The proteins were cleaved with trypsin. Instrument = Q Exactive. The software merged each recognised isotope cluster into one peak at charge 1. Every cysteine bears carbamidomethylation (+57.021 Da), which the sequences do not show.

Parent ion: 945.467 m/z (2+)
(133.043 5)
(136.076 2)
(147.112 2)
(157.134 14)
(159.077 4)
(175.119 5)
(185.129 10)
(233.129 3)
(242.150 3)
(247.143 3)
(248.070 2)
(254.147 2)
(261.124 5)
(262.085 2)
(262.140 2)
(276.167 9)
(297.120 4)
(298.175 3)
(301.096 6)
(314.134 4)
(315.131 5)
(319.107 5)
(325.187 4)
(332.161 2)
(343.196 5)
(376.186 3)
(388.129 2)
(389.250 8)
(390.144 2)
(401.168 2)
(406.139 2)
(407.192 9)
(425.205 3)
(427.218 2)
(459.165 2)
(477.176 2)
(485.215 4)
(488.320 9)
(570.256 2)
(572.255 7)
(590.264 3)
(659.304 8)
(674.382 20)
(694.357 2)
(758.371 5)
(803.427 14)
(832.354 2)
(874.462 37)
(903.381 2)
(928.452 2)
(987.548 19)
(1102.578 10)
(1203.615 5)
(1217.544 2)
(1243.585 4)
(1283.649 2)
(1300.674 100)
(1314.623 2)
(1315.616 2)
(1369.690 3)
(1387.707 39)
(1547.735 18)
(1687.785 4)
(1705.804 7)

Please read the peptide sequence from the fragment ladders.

The precursor at m/z 945.467, charge 2+, has a neutral mass of 1888.919 Da.

y-ion series, C-terminus onward, starting at 19.018 (water plus a proton):
y1 175.119: +156.101 = R
y2 276.167: +101.048 = T
y3 389.250: +113.083 = L/I
y4 488.320: +99.070 = V
y? 674.382: +186.062 = possibly W, or A + D, or E + G
y? 803.427: +129.045 = E
y? 874.462: +71.035 = A
y? 987.548: +113.086 = L/I
y? 1102.578: +115.030 = D
y? 1203.615: +101.037 = T
y? 1300.674: +97.059 = P
y? 1387.707: +87.033 = S
y? 1547.735: +160.028 = C(+57.02)
y? 1705.804: +158.069 = possibly A + S, or G + T
From the final y ion to the whole peptide (MH+): 184.12 = possibly A + L/I

The b ions, taken from the N-terminus, build up from a proton (1.007):
b2 185.129: +184.122 = possibly A + L/I
b3 242.150: +57.021 = G
b4 343.196: +101.046 = T
b6 590.264: +247.068 = possibly C(+57.02) + S
b? 903.381: +313.117 = a gap, not read here

Result: {184.122}GTCSPTDLAE{186.062}VLTR, incomplete where a mass is shown. Mass does not tell L from I, so L stands for either.

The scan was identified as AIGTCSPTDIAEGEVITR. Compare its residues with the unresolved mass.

AI accounts for the 184.122 gap (calc. 184.121).
GE accounts for the 186.062 gap (calc. 186.064).
Calculated mass 1888.920 Da; observed 1888.919 Da.

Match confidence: 0.99
Peaks accounted for: C(cam) immonium at 133.043 | a2 at 157.134 | int. GT at 159.077 | y1 at 175.119 | b2 at 185.129 | b3 at 242.150 | int. CS at 248.070 | int. TC at 262.085 | y2 at 276.167 | int. GTC-H2O at 301.096 | int. PTD at 314.134 | int. GTC at 319.107 | b4-H2O at 325.187 | b4 at 343.196 | y3 at 389.250 | int. SPTD at 401.168 | int. GTCS at 406.139 | int. PTDI at 427.218 | b5-H2O at 485.215 | y4 at 488.320 | b6-H2O at 572.255 | b6 at 590.264 | y6 at 674.382 | y13^2 at 694.357 | y7 at 803.427 | y8 at 874.462 | b9 at 903.381 | y9 at 987.548 | y10 at 1102.578 | y11 at 1203.615 | y12-NH3 at 1283.649 | y12 at 1300.674 | y13-H2O at 1369.690 | y13 at 1387.707 | y14 at 1547.735 | y16-H2O at 1687.785 | y16 at 1705.804